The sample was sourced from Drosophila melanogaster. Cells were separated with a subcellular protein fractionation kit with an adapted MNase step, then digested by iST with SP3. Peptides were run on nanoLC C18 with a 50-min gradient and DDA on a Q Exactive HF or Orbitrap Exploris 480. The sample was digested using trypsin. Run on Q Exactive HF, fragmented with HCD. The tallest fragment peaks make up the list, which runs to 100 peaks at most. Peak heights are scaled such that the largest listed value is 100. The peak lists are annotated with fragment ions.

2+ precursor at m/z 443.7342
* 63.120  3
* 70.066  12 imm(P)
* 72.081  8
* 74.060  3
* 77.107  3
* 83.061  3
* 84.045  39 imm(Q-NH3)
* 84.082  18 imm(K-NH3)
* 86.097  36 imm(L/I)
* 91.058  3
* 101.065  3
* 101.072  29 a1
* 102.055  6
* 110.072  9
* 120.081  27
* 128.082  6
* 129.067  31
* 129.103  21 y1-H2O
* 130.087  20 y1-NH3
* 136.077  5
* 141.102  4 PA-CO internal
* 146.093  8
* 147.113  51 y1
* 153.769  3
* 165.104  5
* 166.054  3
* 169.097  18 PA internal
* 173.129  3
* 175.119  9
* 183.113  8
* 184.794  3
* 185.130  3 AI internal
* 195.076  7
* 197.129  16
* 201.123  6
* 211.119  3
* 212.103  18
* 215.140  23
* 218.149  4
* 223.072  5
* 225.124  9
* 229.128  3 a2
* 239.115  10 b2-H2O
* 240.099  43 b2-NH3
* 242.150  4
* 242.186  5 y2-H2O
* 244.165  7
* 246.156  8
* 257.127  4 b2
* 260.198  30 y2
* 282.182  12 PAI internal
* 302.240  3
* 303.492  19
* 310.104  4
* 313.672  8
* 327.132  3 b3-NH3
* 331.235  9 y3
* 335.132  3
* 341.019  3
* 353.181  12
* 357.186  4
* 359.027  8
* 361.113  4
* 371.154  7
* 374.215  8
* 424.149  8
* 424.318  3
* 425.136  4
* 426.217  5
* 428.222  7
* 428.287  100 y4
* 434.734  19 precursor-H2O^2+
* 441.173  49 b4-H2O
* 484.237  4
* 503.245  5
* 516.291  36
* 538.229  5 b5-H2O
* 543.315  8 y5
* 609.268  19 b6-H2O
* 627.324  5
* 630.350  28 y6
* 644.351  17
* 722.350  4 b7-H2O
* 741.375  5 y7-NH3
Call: QQSDPAIK [99%]
Modified residues: none
Formula: C37H63N11O14
Precursor error: -2.0 ppm
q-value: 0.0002